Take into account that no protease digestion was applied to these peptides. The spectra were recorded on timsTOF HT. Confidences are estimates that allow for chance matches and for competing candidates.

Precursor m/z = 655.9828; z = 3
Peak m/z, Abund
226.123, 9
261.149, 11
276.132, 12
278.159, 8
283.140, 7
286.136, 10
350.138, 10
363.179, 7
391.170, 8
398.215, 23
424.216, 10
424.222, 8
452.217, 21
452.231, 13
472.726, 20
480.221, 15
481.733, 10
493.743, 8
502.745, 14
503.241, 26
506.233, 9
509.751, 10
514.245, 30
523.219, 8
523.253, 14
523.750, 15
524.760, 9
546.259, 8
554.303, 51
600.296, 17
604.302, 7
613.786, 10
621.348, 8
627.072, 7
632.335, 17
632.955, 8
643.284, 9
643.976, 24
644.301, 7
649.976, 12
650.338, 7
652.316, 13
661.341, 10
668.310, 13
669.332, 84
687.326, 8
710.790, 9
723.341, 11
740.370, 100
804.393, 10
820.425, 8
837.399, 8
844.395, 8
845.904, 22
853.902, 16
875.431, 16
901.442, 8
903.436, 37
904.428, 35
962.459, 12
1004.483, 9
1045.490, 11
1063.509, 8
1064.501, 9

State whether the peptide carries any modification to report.
No reportable modification.

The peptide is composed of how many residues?
18 residues.

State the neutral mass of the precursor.
1964.927 Da; that is (m/z − 1.00728) times 3.

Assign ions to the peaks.
398.215 is y3, 554.303 is y5, 669.332 is y6, 740.370 is y7, 903.436 is y8, 452.217 is y8(2+), 1004.483 is y9, 502.745 is y9(2+), 546.259 is y10(2+), 845.904 is y16(2+), 276.132 is b2, 632.335 is b5, 804.393 is b7, 875.431 is b8, 962.459 is b9, 481.733 is b9(2+), 1063.509 is b10, 613.786 is b11(2+), 652.316 is y6-NH3, 723.341 is y7-NH3, 493.743 is y9-H2O(2+), 837.399 is y16-NH3(2+), 472.726 is b9-H2O(2+), 1045.490 is b10-H2O, 523.253 is b10-H2O(2+), 523.750 is b10-NH3(2+), 844.395 is b16-H2O(2+), 649.976 is p-H2O(3+), 350.138 is YAD internal

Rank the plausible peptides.
FQDKLGDASTYADGVHNK
Confidence: very strong

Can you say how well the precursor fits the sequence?
The mass error is +1.9 ppm, as the calculated m/z is 655.9815.

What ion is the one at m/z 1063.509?
mz=1063.509; ion=b10; description=the first 10 residues (FQDKLGDAST), charge 1+

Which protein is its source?
Apolipoprotein A-IV (Apoa4, P06728), residues 62 to 79.